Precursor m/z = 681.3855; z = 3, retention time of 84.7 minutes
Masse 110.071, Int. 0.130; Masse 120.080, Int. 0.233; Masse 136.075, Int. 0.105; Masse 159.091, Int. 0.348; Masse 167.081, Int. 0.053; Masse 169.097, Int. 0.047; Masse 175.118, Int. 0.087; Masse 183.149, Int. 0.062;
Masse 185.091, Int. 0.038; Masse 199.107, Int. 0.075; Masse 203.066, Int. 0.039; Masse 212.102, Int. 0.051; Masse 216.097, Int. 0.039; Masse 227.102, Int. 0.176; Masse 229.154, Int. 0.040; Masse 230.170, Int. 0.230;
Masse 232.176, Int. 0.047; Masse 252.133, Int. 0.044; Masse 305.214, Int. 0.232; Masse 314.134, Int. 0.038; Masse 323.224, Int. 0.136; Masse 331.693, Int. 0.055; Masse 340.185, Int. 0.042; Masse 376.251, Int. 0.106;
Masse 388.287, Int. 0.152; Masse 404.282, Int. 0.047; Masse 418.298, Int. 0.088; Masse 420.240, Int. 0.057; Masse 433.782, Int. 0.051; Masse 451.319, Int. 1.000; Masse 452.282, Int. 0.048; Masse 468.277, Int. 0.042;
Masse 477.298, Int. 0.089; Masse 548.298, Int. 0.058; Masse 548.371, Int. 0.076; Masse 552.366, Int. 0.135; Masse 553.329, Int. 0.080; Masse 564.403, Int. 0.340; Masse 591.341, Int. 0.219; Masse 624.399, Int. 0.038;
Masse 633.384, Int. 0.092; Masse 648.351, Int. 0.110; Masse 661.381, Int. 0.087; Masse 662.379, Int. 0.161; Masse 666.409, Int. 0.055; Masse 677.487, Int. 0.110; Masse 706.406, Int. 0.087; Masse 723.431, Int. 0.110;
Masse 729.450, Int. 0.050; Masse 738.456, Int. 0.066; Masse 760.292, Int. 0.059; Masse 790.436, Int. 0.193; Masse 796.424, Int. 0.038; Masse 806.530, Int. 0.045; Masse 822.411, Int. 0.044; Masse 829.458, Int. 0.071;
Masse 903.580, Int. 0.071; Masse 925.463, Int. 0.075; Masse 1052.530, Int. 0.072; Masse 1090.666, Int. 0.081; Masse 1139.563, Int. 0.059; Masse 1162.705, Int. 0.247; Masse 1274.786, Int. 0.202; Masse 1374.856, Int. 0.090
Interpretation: (+304.21)-ATNAQFDSPEILK(+304.21), probability 0.99
Modified residues: a TMTpro tag on the N-terminus and a TMTpro tag on K13
Elemental formula: C79[13C]14H150N18[15N]4O28
Mass error: +0.3 ppm
Share of listed intensity explained: 43%
Bonds covered: 12 of 12
Neutral mass: 2041.135 Da
Residues the ladder does not order: none
Identified fragments: Imm-F = 120.080, intact tag = 305.214, int. SPE = 314.134, int. PEI = 340.185, b1 = 376.251, y1 = 451.319, b2 = 477.298, y7^2 = 553.329, y2 = 564.403, b3 = 591.341, b4 = 662.379, y3 = 677.487, b5 = 790.436, y4 = 806.530, y5 = 903.580, b7 = 1052.530, b8 = 1139.563

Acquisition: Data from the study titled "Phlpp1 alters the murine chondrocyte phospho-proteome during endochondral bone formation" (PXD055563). The sample material stems from Mus musculus. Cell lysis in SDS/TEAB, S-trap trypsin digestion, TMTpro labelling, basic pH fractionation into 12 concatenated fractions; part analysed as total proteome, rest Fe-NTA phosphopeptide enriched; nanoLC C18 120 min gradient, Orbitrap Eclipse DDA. Sample details: material: chondrocytes; extract: total protein (unenriched); fraction: 02. The peptides result from digestion with trypsin.